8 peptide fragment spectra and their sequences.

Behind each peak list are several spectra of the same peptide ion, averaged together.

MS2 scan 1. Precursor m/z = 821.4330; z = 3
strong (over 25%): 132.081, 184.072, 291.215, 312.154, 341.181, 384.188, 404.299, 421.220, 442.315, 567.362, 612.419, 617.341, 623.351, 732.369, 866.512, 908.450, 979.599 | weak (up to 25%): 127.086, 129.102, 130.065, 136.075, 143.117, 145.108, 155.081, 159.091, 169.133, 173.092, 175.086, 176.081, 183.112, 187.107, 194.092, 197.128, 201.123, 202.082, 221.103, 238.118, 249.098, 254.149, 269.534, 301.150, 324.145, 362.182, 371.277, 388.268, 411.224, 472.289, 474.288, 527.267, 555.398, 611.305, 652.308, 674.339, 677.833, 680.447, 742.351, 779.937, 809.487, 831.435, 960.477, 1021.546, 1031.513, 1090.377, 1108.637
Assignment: [iTRAQ4plex]-EFPVDVEAWHELGEIYLK[iTRAQ4plex] [99%]
Explained intensity: 56%
Ion assignments: 291.22 = y1, 404.30 = y2, 567.36 = y3, 680.45 = y4, 809.49 = y5, 866.51 = y6, 979.60 = y7, 1108.64 = y8, 623.35 = y9²⁺, 1021.55 = y16²⁺, 421.22 = b2, 617.34 = b4, 732.37 = b5, 831.44 = b6, 960.48 = b7, 1031.51 = b8, 677.83 = b10²⁺, 742.35 = b11²⁺, 169.13 = internal PV-CO, 197.13 = internal PV, 312.15 = internal PVD, 324.15 = internal WH, 411.22 = internal PVDV, 611.31 = internal PVDVEA, 136.08 = immonium Y, 159.09 = immonium W, 145.11 = whole tag

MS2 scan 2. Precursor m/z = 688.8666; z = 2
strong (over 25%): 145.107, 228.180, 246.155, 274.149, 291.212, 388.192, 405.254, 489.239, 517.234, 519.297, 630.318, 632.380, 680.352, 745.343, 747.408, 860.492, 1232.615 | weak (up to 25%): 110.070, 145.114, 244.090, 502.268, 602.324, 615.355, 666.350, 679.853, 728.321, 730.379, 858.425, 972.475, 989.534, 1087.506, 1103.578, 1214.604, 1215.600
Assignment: [iTRAQ4plex]-ENELDINNK[iTRAQ4plex] [99%]
Explained intensity: 88%
Ion assignments: 291.21 = y1, 405.25 = y2, 519.30 = y3, 632.38 = y4, 747.41 = y5, 860.49 = y6, 989.53 = y7, 1103.58 = y8, 274.15 = b1, 388.19 = b2, 517.23 = b3, 630.32 = b4, 745.34 = b5, 858.43 = b6, 972.48 = b7, 502.27 = y3-NH3, 615.36 = y4-NH3, 730.38 = y5-NH3, 728.32 = b5-NH3, 246.16 = a1, 489.24 = a3, 602.32 = a4, 679.85 = precursor-H2O²⁺, 680.35 = precursor-NH3²⁺, 244.09 = internal NE, 145.11 = whole tag

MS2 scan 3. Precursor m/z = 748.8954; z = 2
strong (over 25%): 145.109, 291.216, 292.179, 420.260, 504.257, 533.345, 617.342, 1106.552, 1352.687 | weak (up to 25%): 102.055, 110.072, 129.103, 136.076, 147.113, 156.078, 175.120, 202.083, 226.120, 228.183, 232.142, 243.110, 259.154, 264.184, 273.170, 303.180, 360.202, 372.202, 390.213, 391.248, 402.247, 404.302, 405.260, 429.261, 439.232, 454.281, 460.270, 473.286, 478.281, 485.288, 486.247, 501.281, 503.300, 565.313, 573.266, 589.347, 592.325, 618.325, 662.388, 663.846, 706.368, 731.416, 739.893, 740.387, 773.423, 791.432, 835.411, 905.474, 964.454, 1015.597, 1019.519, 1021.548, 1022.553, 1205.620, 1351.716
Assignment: [iTRAQ4plex]-FVSNNEEIEK[iTRAQ4plex] [99%]
Explained intensity: 53%
Ion assignments: 291.22 = y1, 420.26 = y2, 533.35 = y3, 662.39 = y4, 791.43 = y5, 905.47 = y6, 1019.52 = y7, 1106.55 = y8, 1205.62 = y9, 292.18 = b1, 391.25 = b2, 478.28 = b3, 592.33 = b4, 706.37 = b5, 835.41 = b6, 964.45 = b7, 402.25 = y2-H2O, 773.42 = y5-H2O, 460.27 = b3-H2O, 264.18 = a1, 739.89 = precursor-H2O²⁺, 740.39 = precursor-NH3²⁺, 202.08 = internal SN, 102.06 = immonium E, 145.11 = whole tag

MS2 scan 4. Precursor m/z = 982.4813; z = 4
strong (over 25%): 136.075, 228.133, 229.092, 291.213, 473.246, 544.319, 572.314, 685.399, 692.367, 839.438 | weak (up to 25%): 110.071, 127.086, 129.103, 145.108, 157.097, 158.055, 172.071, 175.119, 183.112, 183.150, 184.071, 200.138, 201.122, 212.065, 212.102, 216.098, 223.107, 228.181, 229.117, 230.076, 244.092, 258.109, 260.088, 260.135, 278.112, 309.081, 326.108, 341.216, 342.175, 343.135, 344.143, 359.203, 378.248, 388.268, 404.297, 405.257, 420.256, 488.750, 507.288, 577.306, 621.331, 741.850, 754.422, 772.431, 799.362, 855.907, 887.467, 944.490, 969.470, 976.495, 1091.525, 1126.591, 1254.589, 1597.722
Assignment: [iTRAQ4plex]-DVNVLSNGLSYNNNNNINLIDDLYDHFANSEK[iTRAQ4plex] [99%]
Explained intensity: 75%
Ion assignments: 291.21 = y1, 420.26 = y2, 507.29 = y3, 621.33 = y4, 692.37 = y5, 839.44 = y6, 976.50 = y7, 488.75 = y7²⁺, 1091.53 = y8, 1254.59 = y9, 741.85 = y11²⁺, 1597.72 = y12, 799.36 = y12²⁺, 855.91 = y13²⁺, 969.47 = y15²⁺, 260.14 = b1, 359.20 = b2, 473.25 = b3, 572.31 = b4, 685.40 = b5, 772.43 = b6, 754.42 = b6-H2O, 1126.59 = b10-NH3, 544.32 = a4, 172.07 = internal NG, 183.11 = internal LS-H2O, 200.14 = internal NI-CO, 201.12 = internal LS, 228.13 = internal NI, 229.09 = internal NN, 229.12 = internal ID, 278.11 = internal YN, 341.22 = internal INL, 342.18 = internal NNI, 343.14 = internal NNN, 344.14 = internal IDD, 110.07 = immonium H, 136.08 = immonium Y, 145.11 = whole tag

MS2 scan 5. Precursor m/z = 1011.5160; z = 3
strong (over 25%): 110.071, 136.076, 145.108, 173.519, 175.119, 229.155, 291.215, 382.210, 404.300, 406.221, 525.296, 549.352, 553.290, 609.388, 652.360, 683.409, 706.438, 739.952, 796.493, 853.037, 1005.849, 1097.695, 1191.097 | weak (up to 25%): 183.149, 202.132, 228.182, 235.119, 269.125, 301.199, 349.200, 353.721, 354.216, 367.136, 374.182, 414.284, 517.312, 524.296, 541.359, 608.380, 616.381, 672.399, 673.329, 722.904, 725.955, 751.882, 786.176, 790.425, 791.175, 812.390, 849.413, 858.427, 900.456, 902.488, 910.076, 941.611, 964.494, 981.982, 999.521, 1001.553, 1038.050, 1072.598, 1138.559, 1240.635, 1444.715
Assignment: [iTRAQ4plex]-GFGFVC[Carbamidomethyl]FASQEEANK[iTRAQ4plex]AVTEMHLK[iTRAQ4plex] [99%]
Explained intensity: 36%
Ion assignments: 291.22 = y1, 404.30 = y2, 541.36 = y3, 672.40 = y4, 902.49 = y6, 1001.55 = y7, 1072.60 = y8, 1191.10 = y18²⁺, 1240.64 = y19²⁺, 202.13 = b1, 349.20 = b2, 406.22 = b3, 553.29 = b4, 652.36 = b5, 812.39 = b6, 525.30 = a4, 1005.85 = precursor-NH3³⁺, 110.07 = immonium H, 145.11 = whole tag

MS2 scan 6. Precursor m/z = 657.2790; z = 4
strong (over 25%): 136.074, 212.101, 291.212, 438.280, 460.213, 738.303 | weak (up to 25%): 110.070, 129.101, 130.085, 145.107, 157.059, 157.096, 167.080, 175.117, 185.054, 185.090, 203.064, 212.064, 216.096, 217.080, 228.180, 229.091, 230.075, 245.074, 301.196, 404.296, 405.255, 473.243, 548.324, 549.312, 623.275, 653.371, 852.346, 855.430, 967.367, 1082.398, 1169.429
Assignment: [iTRAQ4plex]-EGEYDNDDSPNFDEDSSQFK[iTRAQ4plex] [99%]
Explained intensity: 83%
Ion assignments: 291.21 = y1, 438.28 = y2, 653.37 = y4, 855.43 = y6, 460.21 = b3, 623.28 = b4, 738.30 = b5, 852.35 = b6, 967.37 = b7, 1082.40 = b8, 1169.43 = b9, 548.32 = y3-H2O, 549.31 = y3-NH3, 157.10 = internal SP-CO, 167.08 = internal SP-H2O, 185.05 = internal DS-H2O, 185.09 = internal SP, 203.06 = internal DS, 212.10 = internal PN, 216.10 = internal SQ, 217.08 = internal DE-CO, 230.08 = internal DN, 245.07 = internal DE, 136.07 = immonium Y, 145.11 = whole tag

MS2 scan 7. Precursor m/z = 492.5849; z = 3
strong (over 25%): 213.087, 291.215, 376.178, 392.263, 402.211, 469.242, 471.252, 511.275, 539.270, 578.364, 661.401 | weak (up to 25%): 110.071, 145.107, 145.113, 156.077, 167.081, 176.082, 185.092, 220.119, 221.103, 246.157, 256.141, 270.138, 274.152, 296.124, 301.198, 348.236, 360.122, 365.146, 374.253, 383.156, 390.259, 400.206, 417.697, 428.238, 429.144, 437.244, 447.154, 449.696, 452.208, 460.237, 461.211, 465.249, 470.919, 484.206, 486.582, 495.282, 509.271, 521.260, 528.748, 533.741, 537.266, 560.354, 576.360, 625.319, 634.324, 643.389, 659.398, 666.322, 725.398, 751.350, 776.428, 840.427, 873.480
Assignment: [iTRAQ4plex]-EQHPDM[Oxidation]SVTK[iTRAQ4plex] [99%]
Explained intensity: 82%
Ion assignments: 291.22 = y1, 392.26 = y2, 578.36 = y4, 725.40 = y5, 840.43 = y6, 469.24 = y7²⁺, 274.15 = b1, 402.21 = b2, 539.27 = b3, 270.14 = b3²⁺, 751.35 = b5, 376.18 = b5²⁺, 449.70 = b6²⁺, 374.25 = y2-H2O, 560.35 = y4-H2O, 661.40 = y5-CH4SO, 776.43 = y6-CH4SO, 873.48 = y7-CH4SO, 437.24 = y7-CH4SO²⁺, 460.24 = y7-H2O²⁺, 521.26 = b3-H2O, 484.21 = b7-H2O²⁺, 533.74 = b8-H2O²⁺, 246.16 = a1, 511.28 = a3, 471.25 = precursor-CH4SO³⁺, 486.58 = precursor-H2O³⁺, 185.09 = internal PD-CO, 213.09 = internal PD, 360.12 = internal PDM[Oxidation], 447.15 = internal PDM[Oxidation]S, 110.07 = immonium H, 145.11 = whole tag

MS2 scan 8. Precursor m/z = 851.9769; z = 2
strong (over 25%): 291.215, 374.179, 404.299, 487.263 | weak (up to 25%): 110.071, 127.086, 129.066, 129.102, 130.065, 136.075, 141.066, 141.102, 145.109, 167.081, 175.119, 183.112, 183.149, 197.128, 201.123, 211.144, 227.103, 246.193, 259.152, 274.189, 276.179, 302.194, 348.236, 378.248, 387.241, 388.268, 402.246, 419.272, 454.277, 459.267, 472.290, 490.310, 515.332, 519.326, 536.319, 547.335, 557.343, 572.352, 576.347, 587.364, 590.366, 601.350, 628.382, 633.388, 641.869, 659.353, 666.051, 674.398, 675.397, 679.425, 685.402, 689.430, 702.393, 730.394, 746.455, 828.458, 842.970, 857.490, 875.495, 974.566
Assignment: [iTRAQ4plex]-GGDILEVEGIGDIK[iTRAQ4plex] [99%]
Explained intensity: 63%
Ion assignments: 291.22 = y1, 404.30 = y2, 519.33 = y3, 576.35 = y4, 689.43 = y5, 746.46 = y6, 875.50 = y7, 974.57 = y8, 259.15 = b2, 374.18 = b3, 487.26 = b4, 828.46 = b7, 274.19 = y1-NH3, 857.49 = y7-H2O, 459.27 = a4, 842.97 = precursor-H2O²⁺, 145.11 = whole tag

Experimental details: The material is from Plasmodium falciparum. The experiment used HCD for fragmentation.